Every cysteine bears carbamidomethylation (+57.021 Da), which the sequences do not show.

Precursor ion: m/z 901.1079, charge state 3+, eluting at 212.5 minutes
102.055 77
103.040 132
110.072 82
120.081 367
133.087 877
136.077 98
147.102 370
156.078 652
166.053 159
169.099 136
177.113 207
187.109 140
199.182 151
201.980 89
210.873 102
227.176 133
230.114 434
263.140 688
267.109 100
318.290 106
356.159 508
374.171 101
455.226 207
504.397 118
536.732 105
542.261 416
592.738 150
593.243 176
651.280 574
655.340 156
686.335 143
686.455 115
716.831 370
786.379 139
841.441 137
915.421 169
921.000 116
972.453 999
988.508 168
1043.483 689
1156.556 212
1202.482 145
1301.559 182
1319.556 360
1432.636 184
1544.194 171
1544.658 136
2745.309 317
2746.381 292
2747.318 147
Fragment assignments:
- 156.078: y1
- 356.159: y3
- 455.226: y4
- 542.261: y5
- 655.340: y6
- 786.379: y7
- 915.421: y8
- 972.453: y9
- 1043.483: y10
- 1156.556: y11
- 230.114: b2
- 1319.556: b13
- 1432.636: b14
- 267.109: y2-H2O
- 1202.482: b12-H2O
- 1301.559: b13-H2O
- 169.099: int SV-H2O
- 187.109: int SV
- 199.182: int II-CO
- 227.176: int II
- 102.055: imm E
- 110.072: imm H
Peptide call: TQDEEVGDGTTSVIILAGEMLSVAEH
Confidence: very high
Close rivals: none in contention
Mods: none
Molecular formula: C113H185N29O45S
Calculated monoisotopic mass: 2700.2800 Da
Backbone bonds with an ion: 13 of 25
Measured neutral mass: 2700.302 Da
Order taken from the database: T1-Q2, D3-V13, A24-E25

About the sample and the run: Species of origin: Homo sapiens. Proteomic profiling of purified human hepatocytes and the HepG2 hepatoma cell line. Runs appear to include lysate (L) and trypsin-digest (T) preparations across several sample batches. Sample details: method: Q Exactive, LC-MS/MS. Acquired with HCD fragmentation.